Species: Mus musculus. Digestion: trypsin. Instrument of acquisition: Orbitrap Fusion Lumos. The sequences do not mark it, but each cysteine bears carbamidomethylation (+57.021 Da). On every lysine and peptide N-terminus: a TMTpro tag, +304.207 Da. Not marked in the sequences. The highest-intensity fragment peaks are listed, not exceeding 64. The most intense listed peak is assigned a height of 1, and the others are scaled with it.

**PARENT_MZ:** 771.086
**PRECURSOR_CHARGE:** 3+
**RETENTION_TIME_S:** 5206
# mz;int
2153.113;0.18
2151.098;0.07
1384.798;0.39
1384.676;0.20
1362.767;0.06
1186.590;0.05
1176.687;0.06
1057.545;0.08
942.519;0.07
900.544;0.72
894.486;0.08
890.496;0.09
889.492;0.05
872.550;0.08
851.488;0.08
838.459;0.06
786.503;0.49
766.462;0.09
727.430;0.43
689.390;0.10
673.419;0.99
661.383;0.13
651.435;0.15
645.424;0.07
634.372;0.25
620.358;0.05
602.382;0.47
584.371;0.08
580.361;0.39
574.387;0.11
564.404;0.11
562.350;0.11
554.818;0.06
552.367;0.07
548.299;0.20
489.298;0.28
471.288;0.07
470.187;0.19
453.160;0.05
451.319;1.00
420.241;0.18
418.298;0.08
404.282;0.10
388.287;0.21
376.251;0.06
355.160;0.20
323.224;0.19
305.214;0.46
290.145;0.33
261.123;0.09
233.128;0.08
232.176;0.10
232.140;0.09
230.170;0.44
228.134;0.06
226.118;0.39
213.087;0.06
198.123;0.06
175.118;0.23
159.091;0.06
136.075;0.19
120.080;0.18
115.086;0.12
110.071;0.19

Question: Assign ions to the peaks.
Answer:
451.32: y1 +K
580.36: y2 +E
727.43: y3 +F
942.52: y5 +SQ
1057.55: y6 +D
1186.59: y7 +E
489.30: b2 +PS
602.38: b3 +L
673.42: b4 +A
786.50: b5 +L
900.54: b6 +N
562.35: y2-H2O
838.46: y4-NH3
471.29: b2-H2O
584.37: b3-H2O
574.39: a3
645.42: a4
872.55: a6
198.12: int PQ-CO
226.12: int PQ
228.13: int LN
355.16: int PQE
470.19: int PQED
120.08: immonium F
305.21: tag ion

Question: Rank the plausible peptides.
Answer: PSLALNPQEDSQFEK
Conf.: 99%

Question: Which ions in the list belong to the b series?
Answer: b2, b3, b4, b5 and b6.

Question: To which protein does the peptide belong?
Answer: MKI67 FHA domain-interacting nucleolar phosphoprotein (Nifk, Q91VE6), residues 10 to 24.

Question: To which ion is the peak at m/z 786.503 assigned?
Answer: The peak at m/z 786.503 is b5: the first 5 residues (PSLAL), charge 1+.

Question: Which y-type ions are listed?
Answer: y1, y2, y3, y5, y6 and y7.